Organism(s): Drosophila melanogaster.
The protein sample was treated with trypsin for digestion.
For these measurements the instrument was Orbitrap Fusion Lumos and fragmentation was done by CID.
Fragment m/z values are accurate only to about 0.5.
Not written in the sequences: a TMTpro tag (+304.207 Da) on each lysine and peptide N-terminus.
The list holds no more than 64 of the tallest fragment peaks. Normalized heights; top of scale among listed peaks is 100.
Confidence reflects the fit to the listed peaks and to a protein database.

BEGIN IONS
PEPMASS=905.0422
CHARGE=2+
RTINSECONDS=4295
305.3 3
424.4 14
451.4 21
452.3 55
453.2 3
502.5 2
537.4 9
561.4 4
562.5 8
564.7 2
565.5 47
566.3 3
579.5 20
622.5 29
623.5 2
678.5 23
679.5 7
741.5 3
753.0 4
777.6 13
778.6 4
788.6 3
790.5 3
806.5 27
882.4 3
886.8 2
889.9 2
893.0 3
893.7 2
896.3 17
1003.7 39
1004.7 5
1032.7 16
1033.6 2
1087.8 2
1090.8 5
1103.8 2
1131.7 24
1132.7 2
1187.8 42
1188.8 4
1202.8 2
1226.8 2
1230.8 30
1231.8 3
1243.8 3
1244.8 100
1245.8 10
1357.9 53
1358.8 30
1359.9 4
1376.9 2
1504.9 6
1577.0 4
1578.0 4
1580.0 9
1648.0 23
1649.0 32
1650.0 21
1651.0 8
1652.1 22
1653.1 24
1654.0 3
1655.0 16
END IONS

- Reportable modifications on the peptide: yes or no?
  The answer is no.

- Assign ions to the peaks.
  y1 451.4
y2 579.5
y3 678.5
y4 777.6
y6 1003.7
y6++ 502.5
y7 1090.8
y8 1187.8
y9 1244.8
y10 1357.9
b1 452.3
b2 565.5
b3 622.5
b5 806.5
b7 1032.7
b8 1131.7
b9 1230.8
y2-H2O 561.4
y2-NH3 562.5
y9-H2O 1226.8
b5-H2O 788.6
a1 424.4
a2 537.4
a8 1103.8
a9 1202.8
precursor-H2O++ 896.3
b1 isotope 453.2
b2 isotope 566.3
b3 isotope 623.5
b7 isotope 1033.6
b8 isotope 1132.7
y8 isotope 1188.8
b9 isotope 1231.8
y9 isotope 1245.8

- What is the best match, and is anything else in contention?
  FIGPSPEVVQK (confident, 99%)

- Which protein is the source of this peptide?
  Pyruvate carboxylase (Pcb, Q0E9E2), residues 140 to 150.

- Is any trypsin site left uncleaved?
  No, none.

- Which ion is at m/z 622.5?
  That's b3 at m/z 622.5, in other words the first 3 residues (FIG), charge 1+.